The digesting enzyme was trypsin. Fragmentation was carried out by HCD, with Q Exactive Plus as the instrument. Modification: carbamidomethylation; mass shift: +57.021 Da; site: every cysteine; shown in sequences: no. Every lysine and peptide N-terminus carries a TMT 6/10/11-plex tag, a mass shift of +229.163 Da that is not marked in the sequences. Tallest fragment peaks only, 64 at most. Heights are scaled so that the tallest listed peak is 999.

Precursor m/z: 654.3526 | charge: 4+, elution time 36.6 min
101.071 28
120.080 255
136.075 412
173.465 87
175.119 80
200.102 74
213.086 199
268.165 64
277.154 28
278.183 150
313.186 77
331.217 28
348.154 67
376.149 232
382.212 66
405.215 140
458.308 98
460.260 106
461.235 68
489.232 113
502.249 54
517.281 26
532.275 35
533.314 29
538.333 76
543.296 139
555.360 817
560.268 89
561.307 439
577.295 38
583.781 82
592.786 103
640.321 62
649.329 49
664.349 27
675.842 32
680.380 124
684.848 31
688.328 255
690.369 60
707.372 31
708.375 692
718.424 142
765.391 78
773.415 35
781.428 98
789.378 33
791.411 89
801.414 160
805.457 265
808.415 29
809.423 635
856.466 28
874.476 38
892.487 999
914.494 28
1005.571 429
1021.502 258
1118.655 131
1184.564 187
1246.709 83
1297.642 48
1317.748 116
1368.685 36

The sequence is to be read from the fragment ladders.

For the precursor at m/z 654.3526 in charge state 4+, the neutral mass is 2613.381 Da.

y series | from C-terminus | start H2O + H+ (19.018):
y1 175.119: +156.101 = R
y ion 458.308: +283.189 = a gap that this step does not resolve
y ion 555.360: +97.052 = P
y ion 718.424: +163.064 = Y
y ion 805.457: +87.033 = S
y ion 892.487: +87.030 = S
y ion 1005.571: +113.084 = L/I
y ion 1118.655: +113.084 = L/I
y ion 1246.709: +128.054 = Q
y ion 1317.748: +71.039 = A
Whole peptide (MH+) minus the last y ion: 1296.64 = a gap that this step does not resolve

Reading the b ions from the N-terminus, with a proton (1.007) as the start:
b1 331.217: +330.210 = T with the terminal +229.16
b2 460.260: +129.043 = E
b3 561.307: +101.047 = T
b4 708.375: +147.068 = F
b5 809.423: +101.048 = T
b7 1021.502: +212.079 = tentatively D + P, order unknown
b8 1184.564: +163.062 = Y
b9 1297.642: +113.078 = L/I
b10 1368.685: +71.043 = A

Combined: TETFT<gap 212.079>YLAQLLSSYP<gap 283.189>R. These steps give only the mass of each gap. L = Leu or Ile.

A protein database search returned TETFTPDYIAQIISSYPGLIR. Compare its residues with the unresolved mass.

Gap 212.079 -> PD (212.080)
Gap 283.189 -> GLI (283.190)
Total: 2613.389 Da calculated, 2613.381 Da from the precursor.

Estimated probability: 0.99
Peak identities: 175.12 [y1+ +R] | 458.31 [y4+ +GLI] | 555.36 [y5+ +P] | 278.18 [y5++] | 718.42 [y6+ +Y] | 805.46 [y7+ +S] | 892.49 [y8+ +S] | 1005.57 [y9+ +I] | 1118.66 [y10+ +I] | 1246.71 [y11+ +Q] | 1317.75 [y12+ +A] | 331.22 [b1+ +T] | 460.26 [b2+ +E] | 561.31 [b3+ +T] | 708.38 [b4+ +F] | 809.42 [b5+ +T] | 1021.50 [b7+ +PD] | 1184.56 [b8+ +Y] | 1297.64 [b9+ +I] | 1368.69 [b10+ +A] | 538.33 [y5-NH3+] | 874.48 [y8-H2O+] | 543.30 [b3-H2O+] | 690.37 [b4-H2O+] | 791.41 [b5-H2O+] | 533.31 [a3+] | 680.38 [a4+] | 781.43 [a5+] | 200.10 [internal AQ] | 213.09 [internal PD] | 268.17 [internal PGL] | 277.15 [internal YI] | 313.19 [internal IAQ] | 348.15 [internal SYP] | 376.15 [internal PDY] | 489.23 [internal PDYI] | 560.27 [internal PDYIA] | 688.33 [internal PDYIAQ] | 101.07 [immonium Q] | 120.08 [immonium F] | 136.08 [immonium Y]